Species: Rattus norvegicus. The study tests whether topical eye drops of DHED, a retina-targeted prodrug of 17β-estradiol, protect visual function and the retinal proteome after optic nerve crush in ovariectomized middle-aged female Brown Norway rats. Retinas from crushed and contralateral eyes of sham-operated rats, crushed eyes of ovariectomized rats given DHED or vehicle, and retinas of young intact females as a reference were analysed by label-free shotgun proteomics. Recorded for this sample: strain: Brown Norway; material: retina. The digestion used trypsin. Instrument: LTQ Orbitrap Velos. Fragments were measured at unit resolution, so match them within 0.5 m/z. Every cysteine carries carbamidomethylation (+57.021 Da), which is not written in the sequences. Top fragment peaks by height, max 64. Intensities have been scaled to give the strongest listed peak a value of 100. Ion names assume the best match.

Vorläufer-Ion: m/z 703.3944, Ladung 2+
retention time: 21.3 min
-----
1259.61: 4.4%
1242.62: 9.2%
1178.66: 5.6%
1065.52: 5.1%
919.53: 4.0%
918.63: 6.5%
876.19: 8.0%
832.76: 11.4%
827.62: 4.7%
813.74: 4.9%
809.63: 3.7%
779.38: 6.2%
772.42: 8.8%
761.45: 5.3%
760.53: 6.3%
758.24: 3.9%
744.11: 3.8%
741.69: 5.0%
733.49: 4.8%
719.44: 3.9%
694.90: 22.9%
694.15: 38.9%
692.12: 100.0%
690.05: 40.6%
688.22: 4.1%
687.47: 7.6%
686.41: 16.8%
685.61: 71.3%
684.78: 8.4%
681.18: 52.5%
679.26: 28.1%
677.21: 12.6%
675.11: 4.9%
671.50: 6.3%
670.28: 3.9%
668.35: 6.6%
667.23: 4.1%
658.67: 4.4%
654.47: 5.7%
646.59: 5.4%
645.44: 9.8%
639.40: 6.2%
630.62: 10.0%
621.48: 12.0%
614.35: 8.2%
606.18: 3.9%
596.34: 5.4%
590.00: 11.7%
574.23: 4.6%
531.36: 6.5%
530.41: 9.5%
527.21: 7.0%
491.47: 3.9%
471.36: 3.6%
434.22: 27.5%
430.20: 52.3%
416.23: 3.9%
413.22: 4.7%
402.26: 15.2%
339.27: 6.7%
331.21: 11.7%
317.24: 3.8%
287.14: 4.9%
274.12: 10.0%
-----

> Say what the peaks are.
y4 530.41
y5 645.44
y6 760.53
y7(2+) 416.23
y8 918.63
y9 1065.52
y10 1178.66
y10(2+) 590.00
y11(2+) 639.40
b4-NH3 471.36
b11-NH3 1242.62
a7 733.49
b11(2+) or y11-H2O(2+) 630.62
precursor-H2O(2+) 694.15
y5+i 646.59
y8+i 919.53

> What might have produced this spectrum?
1. QVLFSADDRVKK, probability 99%

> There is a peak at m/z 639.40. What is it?
The peak at m/z 639.40 comes from y11(2+), that is, the last 11 residues (VLFSADDRVKK), charge 2+.

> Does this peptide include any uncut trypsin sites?
2; cleavage was missed after R9 and K11.

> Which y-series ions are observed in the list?
y4, y5, y6, y7, y8, y9, y10 and y11.